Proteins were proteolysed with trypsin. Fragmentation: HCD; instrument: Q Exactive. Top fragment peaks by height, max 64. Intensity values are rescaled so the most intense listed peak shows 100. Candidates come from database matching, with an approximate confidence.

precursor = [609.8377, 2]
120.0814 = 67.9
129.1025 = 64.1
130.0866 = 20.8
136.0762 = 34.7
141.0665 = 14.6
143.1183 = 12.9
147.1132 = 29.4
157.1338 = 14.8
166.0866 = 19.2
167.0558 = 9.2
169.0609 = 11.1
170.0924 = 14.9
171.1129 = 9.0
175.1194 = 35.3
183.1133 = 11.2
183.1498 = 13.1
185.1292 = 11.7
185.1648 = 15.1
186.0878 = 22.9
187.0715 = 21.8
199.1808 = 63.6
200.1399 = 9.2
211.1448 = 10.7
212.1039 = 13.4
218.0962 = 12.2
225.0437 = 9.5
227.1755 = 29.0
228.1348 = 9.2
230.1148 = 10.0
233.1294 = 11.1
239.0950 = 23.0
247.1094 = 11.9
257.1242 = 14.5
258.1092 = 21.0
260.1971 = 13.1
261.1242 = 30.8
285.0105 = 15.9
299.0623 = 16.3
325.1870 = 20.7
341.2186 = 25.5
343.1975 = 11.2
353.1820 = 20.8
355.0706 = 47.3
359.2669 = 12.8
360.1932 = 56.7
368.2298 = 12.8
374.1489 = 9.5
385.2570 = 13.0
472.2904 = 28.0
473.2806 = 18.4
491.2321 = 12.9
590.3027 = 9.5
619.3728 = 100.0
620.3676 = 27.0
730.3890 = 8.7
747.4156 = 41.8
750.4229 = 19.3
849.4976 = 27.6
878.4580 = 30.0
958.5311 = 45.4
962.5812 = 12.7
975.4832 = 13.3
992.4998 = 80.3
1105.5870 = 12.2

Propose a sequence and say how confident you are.
ILNMQFSPIR
Confidence in the match: confident, 99%

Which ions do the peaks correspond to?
{"y8": 992.4998, "immonium F": 120.0814, "a2": 199.1808, "y6": 747.4156, "y1": 175.1194, "y7": 878.4580, "b2": 227.1755, "y4": 472.2904, "b3": 341.2186, "y8-17": 975.4832, "y3": 385.2570, "y3-17": 368.2298, "y9": 1105.5870, "NMQ internal": 374.1489, "y6-17": 730.3890}